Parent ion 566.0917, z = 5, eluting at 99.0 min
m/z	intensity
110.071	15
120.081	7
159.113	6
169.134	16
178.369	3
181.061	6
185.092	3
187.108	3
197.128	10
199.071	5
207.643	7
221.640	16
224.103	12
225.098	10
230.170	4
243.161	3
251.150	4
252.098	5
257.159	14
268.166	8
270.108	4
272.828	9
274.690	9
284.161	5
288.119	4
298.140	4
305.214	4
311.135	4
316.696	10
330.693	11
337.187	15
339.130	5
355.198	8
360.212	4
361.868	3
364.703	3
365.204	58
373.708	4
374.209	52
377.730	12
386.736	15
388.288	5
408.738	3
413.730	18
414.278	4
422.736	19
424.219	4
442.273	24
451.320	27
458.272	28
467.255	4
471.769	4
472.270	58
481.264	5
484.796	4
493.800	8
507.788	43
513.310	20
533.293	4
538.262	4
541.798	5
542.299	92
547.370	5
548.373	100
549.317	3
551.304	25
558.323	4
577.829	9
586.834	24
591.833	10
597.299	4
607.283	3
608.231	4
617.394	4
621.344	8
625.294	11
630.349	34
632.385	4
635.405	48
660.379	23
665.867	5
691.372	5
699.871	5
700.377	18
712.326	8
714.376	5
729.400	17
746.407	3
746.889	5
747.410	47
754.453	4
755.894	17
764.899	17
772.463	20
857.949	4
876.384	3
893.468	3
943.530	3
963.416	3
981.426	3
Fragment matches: 451.320 is y1, 548.373 is y2, 274.690 is y2++, 635.405 is y3, 772.463 is y4, 386.736 is y4++, 493.800 is y6++, 558.323 is y7++, 586.834 is y8++, 630.349 is y9++, 665.867 is y10++, 442.273 is b1, 221.640 is b1++, 513.310 is b2, 257.159 is b2++, 660.379 is b3, 330.693 is b3++, 747.410 is b4, 374.209 is b4++, 422.736 is b5++, 943.530 is b6, 472.270 is b6++, 507.788 is b7++, 617.394 is y3-H2O, 754.453 is y4-H2O, 377.730 is y4-H2O++, 484.796 is y6-H2O++, 549.317 is y7-H2O++, 577.829 is y8-H2O++, 621.344 is y9-H2O++, 700.377 is y11-H2O++, 764.899 is y12-H2O++, 857.949 is y14-H3PO4++, 893.468 is y15-H3PO4++, 729.400 is b4-H2O, 365.204 is b4-H2O++, 413.730 is b5-H2O++, 542.299 is b8-H3PO4++, 591.833 is b9-H3PO4++, 699.871 is b11-H3PO4++, 414.278 is a1, 632.385 is a3, 169.134 is int PV-CO, 185.092 is int SP, 197.128 is int PV, 225.098 is int HS, 251.150 is int LH, 268.166 is int PVA, 270.108 is int ESA-H2O, 284.161 is int SPV, 288.119 is int ESA, 355.198 is int SPVA, 110.071 is immonium H, 120.081 is immonium F, 305.214 is whole tag
Assignment: (+304.21)-HAFSPVAS(+79.97)VESASGETLHSPK(+304.21) (50%); or (+304.21)-HAFSPVASVES(+79.97)ASGETLHSPK(+304.21) (50%)
Protein match: Alpha-2-HS-glycoprotein (Ahsg, P29699)
Protein positions: 302-322
Species: Mus musculus
Neutral mass: 2825.422 Da

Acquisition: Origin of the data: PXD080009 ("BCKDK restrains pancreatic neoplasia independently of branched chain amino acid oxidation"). Origin (species): Mus musculus. Pancreas ground under liquid nitrogen, lysed with SDC, S-trap tryptic digestion, TMTpro 16-plex labelling, Fe-NTA phosphopeptide enrichment, nanoLC Orbitrap Fusion Lumos with FAIMS, DDA hrMS2. The sample: material: pancreas tissue; extract: phosphopeptide enrichment (Fe-NTA). Digestion was done with trypsin. Note that the data were acquired on Orbitrap Fusion Lumos with HCD fragmentation.